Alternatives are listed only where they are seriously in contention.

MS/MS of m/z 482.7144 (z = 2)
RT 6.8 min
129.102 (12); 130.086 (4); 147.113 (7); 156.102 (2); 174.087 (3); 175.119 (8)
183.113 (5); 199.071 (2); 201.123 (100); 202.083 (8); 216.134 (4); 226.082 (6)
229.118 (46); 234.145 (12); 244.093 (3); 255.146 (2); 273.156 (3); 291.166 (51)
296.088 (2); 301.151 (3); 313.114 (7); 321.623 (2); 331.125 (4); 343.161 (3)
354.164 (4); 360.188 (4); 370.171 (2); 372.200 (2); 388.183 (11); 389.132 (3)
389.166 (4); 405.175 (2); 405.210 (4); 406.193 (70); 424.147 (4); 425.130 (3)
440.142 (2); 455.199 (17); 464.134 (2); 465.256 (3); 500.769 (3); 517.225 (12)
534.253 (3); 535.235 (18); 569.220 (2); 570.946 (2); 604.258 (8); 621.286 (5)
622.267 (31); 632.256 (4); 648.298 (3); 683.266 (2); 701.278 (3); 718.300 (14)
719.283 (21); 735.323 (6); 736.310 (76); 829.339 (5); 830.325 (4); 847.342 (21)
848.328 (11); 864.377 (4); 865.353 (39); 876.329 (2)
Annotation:
* 147.113 = y(1) +K
* 234.145 = y(2) +S
* 291.166 = y(3) +G
* 406.193 = y(4) +N[Deamidated]
* 535.235 = y(5) +E
* 622.267 = y(6) +S
* 736.310 = y(7) +N
* 865.353 = y(8) +E
* 229.118 = b(2) +VE
* 343.161 = b(3) +N
* 129.102 = y(1)-H2O
* 130.086 = y(1)-NH3
* 216.134 = y(2)-H2O
* 273.156 = y(3)-H2O
* 388.183 = y(4)-H2O
* 389.166 = y(4)-NH3
* 517.225 = y(5)-H2O
* 604.258 = y(6)-H2O
* 718.300 = y(7)-H2O
* 719.283 = y(7)-NH3
* 847.342 = y(8)-H2O
* 848.328 = y(8)-NH3
* 201.123 = a(2)
* 174.087 = internal NS-CO
* 202.083 = internal NS
* 226.082 = internal EN-H2O
* 244.093 = internal EN
* 313.114 = internal ENS-H2O
* 331.125 = internal ENS
* 389.132 = internal SEN[Deamidated]G
Top hit: VENSEN[Deamidated]GSK (0.99)
Elemental formula: C37H61N11O19 | Error: -0.3 ppm | Cleavages seen: 8 of 8 | Neutral mass: 963.414 Da | Residues whose order the peaks leave open: none

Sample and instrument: The sample derives from Homo sapiens. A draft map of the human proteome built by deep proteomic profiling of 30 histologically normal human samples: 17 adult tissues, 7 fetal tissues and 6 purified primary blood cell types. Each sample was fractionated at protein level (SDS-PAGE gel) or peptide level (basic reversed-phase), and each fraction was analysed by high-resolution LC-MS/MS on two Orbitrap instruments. The sample: clinical group: histologically normal; time: adult; material: urinary bladder; extract: SDS-PAGE gel protein fractionation; method: gel fractionation, LTQ Orbitrap Elite; fraction: 06. Proteins were digested with trypsin. Fragment ions were generated by HCD.